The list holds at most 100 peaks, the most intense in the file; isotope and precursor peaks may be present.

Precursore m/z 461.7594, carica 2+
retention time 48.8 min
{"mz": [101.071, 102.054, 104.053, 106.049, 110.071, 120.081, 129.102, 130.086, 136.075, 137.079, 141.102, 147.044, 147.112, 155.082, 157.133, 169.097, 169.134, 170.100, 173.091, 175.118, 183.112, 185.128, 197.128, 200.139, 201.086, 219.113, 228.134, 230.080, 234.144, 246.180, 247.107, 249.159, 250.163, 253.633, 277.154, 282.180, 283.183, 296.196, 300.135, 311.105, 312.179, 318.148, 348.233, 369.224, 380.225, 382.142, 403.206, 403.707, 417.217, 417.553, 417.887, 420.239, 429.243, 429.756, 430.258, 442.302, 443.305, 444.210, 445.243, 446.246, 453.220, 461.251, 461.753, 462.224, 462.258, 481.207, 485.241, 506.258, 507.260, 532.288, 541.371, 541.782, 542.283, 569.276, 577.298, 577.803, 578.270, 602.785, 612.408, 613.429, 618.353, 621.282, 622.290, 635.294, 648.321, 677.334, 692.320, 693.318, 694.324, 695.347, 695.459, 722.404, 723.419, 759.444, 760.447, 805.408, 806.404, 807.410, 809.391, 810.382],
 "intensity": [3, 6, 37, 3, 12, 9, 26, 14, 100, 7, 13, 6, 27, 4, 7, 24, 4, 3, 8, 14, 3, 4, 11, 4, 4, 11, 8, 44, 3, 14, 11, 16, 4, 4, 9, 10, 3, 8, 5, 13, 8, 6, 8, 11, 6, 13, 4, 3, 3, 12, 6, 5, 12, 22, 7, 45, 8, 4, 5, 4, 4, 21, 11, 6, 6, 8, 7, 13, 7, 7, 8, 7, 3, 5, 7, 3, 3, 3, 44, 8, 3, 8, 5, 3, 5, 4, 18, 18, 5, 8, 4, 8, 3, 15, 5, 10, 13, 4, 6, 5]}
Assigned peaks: 136.075 is Y immonium | 442.302 is y4 | 612.408 is y6 | 104.053 is M immonium | 147.112 is y1 | 129.102 is y1-H2O | 429.756 is prec-CH4SO++ | 759.444 is y7 | 246.180 is y2 | 130.086 is y1-NH3 | 382.142 is b3 | 311.105 is b2 | 247.107 is b2-CH4SO | 296.196 is internal-VPV | 541.371 is y5 | 443.305 is y4 isotope | 481.207 is b4 | 430.258 is prec-CH4SO++ isotope | 137.079 is Y immonium isotope | 380.225 is y7++ | 318.148 is internal-M[+15.9949]AV | 760.447 is y7 isotope | 677.334 is b6 | 578.270 is b5
Rank 1: YM[+15.9949]AVPVVK 90%
Monoisotopic mass: 921.4994 Da
Precursor mass error: +5.3 ppm
Matched intensity: 43%
Measured neutral mass: 921.504 Da
Order taken from the database: none
Apparently also in the isolation window: MPALYIADGHHR (3+, m/z 460.90): 175.118 is y1 | 300.135 is b3 | 312.179 is y2 | 506.258 is y4 | 621.282 is y5 | 692.320 is y6 | 805.408 is y7

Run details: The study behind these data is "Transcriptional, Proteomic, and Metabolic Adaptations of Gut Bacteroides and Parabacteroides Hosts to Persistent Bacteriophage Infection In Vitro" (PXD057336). Peptides were produced with trypsin as the protease. Mass spectrometer: Orbitrap Exploris 480. Fragmentation method: HCD.